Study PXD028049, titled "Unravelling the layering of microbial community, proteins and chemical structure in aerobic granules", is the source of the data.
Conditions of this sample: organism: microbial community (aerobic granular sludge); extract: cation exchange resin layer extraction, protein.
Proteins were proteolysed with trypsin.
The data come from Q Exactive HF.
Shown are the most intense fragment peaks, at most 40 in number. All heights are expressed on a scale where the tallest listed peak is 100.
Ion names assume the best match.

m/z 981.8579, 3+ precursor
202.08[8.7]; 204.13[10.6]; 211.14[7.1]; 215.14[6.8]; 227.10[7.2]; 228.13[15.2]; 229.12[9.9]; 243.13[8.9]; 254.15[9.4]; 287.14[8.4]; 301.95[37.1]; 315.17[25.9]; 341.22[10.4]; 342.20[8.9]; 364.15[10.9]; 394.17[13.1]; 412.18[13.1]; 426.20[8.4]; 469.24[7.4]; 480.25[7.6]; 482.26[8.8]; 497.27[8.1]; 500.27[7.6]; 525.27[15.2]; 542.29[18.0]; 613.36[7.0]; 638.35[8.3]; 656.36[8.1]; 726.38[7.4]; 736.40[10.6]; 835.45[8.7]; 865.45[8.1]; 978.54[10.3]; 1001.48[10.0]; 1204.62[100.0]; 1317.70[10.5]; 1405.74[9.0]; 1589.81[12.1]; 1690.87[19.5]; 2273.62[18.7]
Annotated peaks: int. SN (202.08) | y2 (204.13) | int. IP (211.14) | int. EL-CO (215.14) | int. PE (227.10) | b3 (228.13) | int. LD (229.12) | int. EL (243.13) | int. TGQ (287.14) | b4 (315.17) | int. NLL (341.22) | int. LLD (342.20) | b5-NH3 (412.18) | y4 (480.25) | int. ELEK (500.27) | b6-NH3 (525.27) | b6 (542.29) | b7-NH3 (638.35) | y6 (736.40) | y7 (865.45) | y8 (978.54) | y10 (1204.62) | y11 (1317.70) | y14 (1589.81) | y15 (1690.87)
What it could be:
#1 AGVSNLLDILSAVTGQSIPELEKQFEGK | high, 90%
Modifications: none | Theoretical neutral mass: 2942.5601 Da | Error: -2.8 ppm | Intensity explained: 68% | Backbone bonds with an ion: 12 of 27 | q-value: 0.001 | Measured neutral mass: 2942.552 Da | Residues the ladder does not order: A1-V3, N5-L6, L7-V13, G15-S17, P19-E20, K23-Q24, F25-E26, G27-K28